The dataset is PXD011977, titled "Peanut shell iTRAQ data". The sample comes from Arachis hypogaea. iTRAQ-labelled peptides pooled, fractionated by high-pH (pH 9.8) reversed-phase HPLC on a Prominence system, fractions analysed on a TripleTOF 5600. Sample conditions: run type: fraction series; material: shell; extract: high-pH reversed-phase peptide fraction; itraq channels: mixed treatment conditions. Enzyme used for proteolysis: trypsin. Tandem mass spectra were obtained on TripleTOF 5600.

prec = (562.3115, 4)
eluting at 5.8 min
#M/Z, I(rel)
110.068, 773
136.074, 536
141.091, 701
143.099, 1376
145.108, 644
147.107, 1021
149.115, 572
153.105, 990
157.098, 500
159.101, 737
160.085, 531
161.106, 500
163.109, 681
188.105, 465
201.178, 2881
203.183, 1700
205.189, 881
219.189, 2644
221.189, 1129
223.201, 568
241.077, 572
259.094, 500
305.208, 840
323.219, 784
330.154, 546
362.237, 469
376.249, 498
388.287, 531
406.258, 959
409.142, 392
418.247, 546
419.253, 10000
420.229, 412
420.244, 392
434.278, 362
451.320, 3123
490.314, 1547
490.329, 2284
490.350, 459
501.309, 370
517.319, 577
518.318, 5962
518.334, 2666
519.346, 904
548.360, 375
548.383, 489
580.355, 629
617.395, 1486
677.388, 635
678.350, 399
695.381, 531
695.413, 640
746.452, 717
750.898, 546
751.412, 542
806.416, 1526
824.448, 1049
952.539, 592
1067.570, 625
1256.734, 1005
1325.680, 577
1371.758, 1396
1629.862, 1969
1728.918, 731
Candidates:
  [+304.2054]-NVVEEN[+0.9840]K[+304.2054]EDEK[+304.2054] (0.65)
  [+304.2054]-NVVEENK[+304.2054]EDEK[+304.2054] via the M+1 peak (0.35)
Peak identities (first sequence):
259.094: internal-EE
419.253: b(1)
451.320: y(1)
490.329: a(2)
518.318: b(2)
580.355: y(2)
617.395: b(3)
677.388: y(3)-H2O
678.350: y(3)-NH3
695.381: y(3)
750.898: y(7)(2+)
806.416: y(4)-H2O
1256.734: y(5)
1371.758: y(6)
1629.862: y(8)
1728.918: y(9)